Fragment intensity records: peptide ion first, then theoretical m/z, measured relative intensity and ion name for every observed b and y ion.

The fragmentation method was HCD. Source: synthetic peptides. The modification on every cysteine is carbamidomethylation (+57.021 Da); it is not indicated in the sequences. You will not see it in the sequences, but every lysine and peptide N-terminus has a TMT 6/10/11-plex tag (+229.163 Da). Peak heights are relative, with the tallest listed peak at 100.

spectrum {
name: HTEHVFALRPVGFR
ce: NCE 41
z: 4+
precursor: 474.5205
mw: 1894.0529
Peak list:
175.119 : 74 [y1]
184.118 : 20 [b1(2+)]
234.642 : 9 [b2(2+)]
288.169 : 7 [y5(2+)]
299.163 : 4 [b3(2+)]
367.229 : 68 [b1]
367.693 : 27 [b4(2+)]
379.209 : 16 [y3]
417.227 : 7 [b5(2+)]
422.761 : 8 [y7(2+)]
458.280 : 22 [y8(2+)]
468.277 : 40 [b2]
478.277 : 11 [y4]
531.814 : 77 [y9(2+)]
575.330 : 82 [y5]
581.348 : 52 [y10(2+)]
597.319 : 100 [b3]
649.878 : 8 [y11(2+)]
714.399 : 22 [y12(2+)]
734.378 : 14 [b4]
764.923 : 6 [y13(2+)]
}

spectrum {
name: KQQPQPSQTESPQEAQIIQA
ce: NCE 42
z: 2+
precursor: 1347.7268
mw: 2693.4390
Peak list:
218.114 : 7 [y2]
587.428 : 64 [b1]
715.487 : 56 [b2]
805.949 : 25 [b10(2+)]
843.545 : 100 [b3]
849.465 : 23 [b11(2+)]
897.991 : 2 [b12(2+)]
940.598 : 7 [b4]
962.020 : 5 [b13(2+)]
1026.542 : 4 [b14(2+)]
1068.657 : 61 [b5]
1252.741 : 6 [b7]
1380.800 : 7 [b8]
1610.890 : 3 [b10]
}

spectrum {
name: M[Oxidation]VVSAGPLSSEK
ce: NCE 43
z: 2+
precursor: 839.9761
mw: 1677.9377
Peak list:
376.276 : 100 [y1]
377.206 : 55 [b1]
476.274 : 22 [b2]
505.318 : 37 [y2]
575.342 : 11 [b3]
592.350 : 49 [y3]
662.374 : 9 [b4]
679.382 : 57 [y4]
733.412 : 6 [b5]
790.433 : 7 [b6]
887.486 : 9 [b7]
889.519 : 40 [y6]
946.541 : 45 [y7]
1017.578 : 24 [y8]
1104.610 : 28 [y9]
1203.678 : 12 [y10]
1302.747 : 5 [y11]
}

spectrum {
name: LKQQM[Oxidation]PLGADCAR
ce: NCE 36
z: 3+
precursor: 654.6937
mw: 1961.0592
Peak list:
175.119 : 28 [y1]
246.156 : 5 [y2]
343.254 : 12 [b1]
350.760 : 15 [b2(2+)]
406.187 : 72 [y3]
414.789 : 28 [b3(2+)]
430.208 : 7 [y8(2+)]
478.818 : 100 [b4(2+)]
521.214 : 5 [y4]
552.336 : 34 [b5(2+)]
592.251 : 5 [y5]
600.862 : 2 [b6(2+)]
649.272 : 33 [y6]
657.404 : 7 [b7(2+)]
685.915 : 5 [b8(2+)]
700.512 : 4 [b2]
721.434 : 2 [b9(2+)]
762.356 : 13 [y7]
778.947 : 21 [b10(2+)]
810.413 : 3 [y12(2+)]
858.963 : 3 [b11(2+)]
859.409 : 86 [y8]
894.481 : 2 [b12(2+)]
956.629 : 9 [b4]
1006.444 : 3 [y9]
1103.665 : 2 [b5]
1134.503 : 1 [y10]
}

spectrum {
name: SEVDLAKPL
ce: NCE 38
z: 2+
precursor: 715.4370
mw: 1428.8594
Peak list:
229.155 : 7 [y2]
317.202 : 10 [b1]
446.245 : 22 [b2]
545.313 : 11 [b3]
586.413 : 14 [y3]
601.363 : 100 [b7(2+)]
649.890 : 6 [b8(2+)]
657.450 : 12 [y4]
660.340 : 53 [b4]
770.534 : 19 [y5]
773.424 : 21 [b5]
844.461 : 24 [b6]
885.561 : 9 [y6]
984.629 : 5 [y7]
1113.672 : 3 [y8]
1201.719 : 4 [b7]
}

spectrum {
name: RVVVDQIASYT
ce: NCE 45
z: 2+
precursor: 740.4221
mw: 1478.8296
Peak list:
120.066 : 2 [y1]
283.129 : 3 [y2]
386.271 : 7 [b1]
399.755 : 100 [b5(2+)]
463.785 : 38 [b6(2+)]
485.340 : 2 [b2]
520.327 : 6 [b7(2+)]
555.845 : 3 [b8(2+)]
584.408 : 3 [b3]
683.477 : 3 [b4]
798.503 : 39 [b5]
926.562 : 17 [b6]
1039.646 : 2 [b7]
}

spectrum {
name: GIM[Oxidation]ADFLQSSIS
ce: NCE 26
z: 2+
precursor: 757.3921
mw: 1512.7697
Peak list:
219.134 : 6 [y2]
306.166 : 1 [y3]
393.198 : 3 [y4]
400.276 : 2 [b2]
521.257 : 3 [y5]
547.311 : 4 [b3]
618.348 : 4 [b4]
634.341 : 1 [y6]
733.375 : 34 [b5]
880.444 : 100 [b6]
993.528 : 82 [b7]
1121.586 : 25 [b8]
1208.618 : 9 [b9]
1295.650 : 9 [b10]
}

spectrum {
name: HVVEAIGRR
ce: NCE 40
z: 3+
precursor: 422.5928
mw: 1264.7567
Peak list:
175.119 : 46 [y1]
184.118 : 12 [b1(2+)]
233.652 : 5 [b2(2+)]
251.166 : 4 [y4(2+)]
283.187 : 5 [b3(2+)]
286.685 : 20 [y5(2+)]
367.229 : 100 [b1]
388.242 : 12 [y3]
450.275 : 5 [y8(2+)]
466.298 : 50 [b2]
501.326 : 5 [y4]
565.366 : 13 [b3]
572.363 : 9 [y5]
694.409 : 9 [b4]
765.446 : 8 [b5]
899.542 : 4 [y8]
}

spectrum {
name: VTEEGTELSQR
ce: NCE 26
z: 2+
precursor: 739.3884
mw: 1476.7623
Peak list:
175.119 : 42 [y1]
329.239 : 84 [b1]
390.210 : 6 [y3]
430.286 : 13 [b2]
503.294 : 53 [y4]
559.329 : 26 [b3]
688.371 : 39 [b4]
790.405 : 45 [y7]
846.441 : 16 [b6]
919.448 : 32 [y8]
975.483 : 71 [b7]
1048.491 : 17 [y9]
1088.567 : 36 [b8]
1149.538 : 100 [y10]
1175.599 : 20 [b9]
}

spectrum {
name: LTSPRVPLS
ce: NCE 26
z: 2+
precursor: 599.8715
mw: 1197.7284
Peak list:
316.187 : 63 [y3]
343.254 : 48 [b1]
392.748 : 63 [b5(2+)]
415.255 : 9 [y4]
442.282 : 52 [b6(2+)]
444.302 : 14 [b2]
490.808 : 32 [b7(2+)]
531.334 : 27 [b3]
547.350 : 100 [b8(2+)]
668.409 : 27 [y6]
755.441 : 24 [y7]
856.489 : 85 [y8]
883.556 : 12 [b6]
}

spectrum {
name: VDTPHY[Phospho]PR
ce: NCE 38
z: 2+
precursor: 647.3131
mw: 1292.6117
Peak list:
175.119 : 100 [y1]
272.172 : 35 [y2]
329.239 : 16 [b1]
390.216 : 24 [b5(2+)]
444.266 : 86 [b2]
511.731 : 16 [b6(2+)]
515.201 : 12 [y3]
545.313 : 25 [b3]
652.260 : 4 [y4]
749.313 : 34 [y5]
779.425 : 16 [b5]
850.361 : 44 [y6]
965.388 : 13 [y7]
1022.455 : 11 [b6]
}

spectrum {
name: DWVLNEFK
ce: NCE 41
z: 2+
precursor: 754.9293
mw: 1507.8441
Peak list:
345.197 : 100 [b1]
376.276 : 32 [y1]
523.344 : 34 [y2]
531.276 : 73 [b2]
630.345 : 54 [b3]
652.387 : 14 [y3]
743.429 : 25 [b4]
766.430 : 23 [y4]
857.472 : 17 [b5]
879.514 : 25 [y5]
978.582 : 8 [y6]
986.514 : 13 [b6]
1133.583 : 3 [b7]
1164.661 : 8 [y7]
}

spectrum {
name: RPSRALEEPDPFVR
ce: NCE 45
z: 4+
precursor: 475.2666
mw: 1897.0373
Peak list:
175.119 : 58 [y1]
193.639 : 8 [b1(2+)]
242.824 : 17 [b4(3+)]
259.658 : 7 [y4(2+)]
266.503 : 5 [b5(3+)]
274.187 : 19 [y2]
285.682 : 1 [b3(2+)]
304.198 : 4 [b6(3+)]
347.212 : 21 [b7(3+)]
363.732 : 7 [b4(2+)]
386.271 : 7 [b1]
390.226 : 13 [b8(3+)]
399.251 : 5 [b5(2+)]
421.256 : 33 [y3]
422.577 : 8 [b9(3+)]
455.793 : 6 [b6(2+)]
460.919 : 7 [b10(3+)]
518.309 : 100 [y4]
520.314 : 22 [b7(2+)]
570.356 : 3 [b3]
584.835 : 9 [b8(2+)]
633.362 : 3 [b9(2+)]
690.875 : 7 [b10(2+)]
730.388 : 2 [y6]
}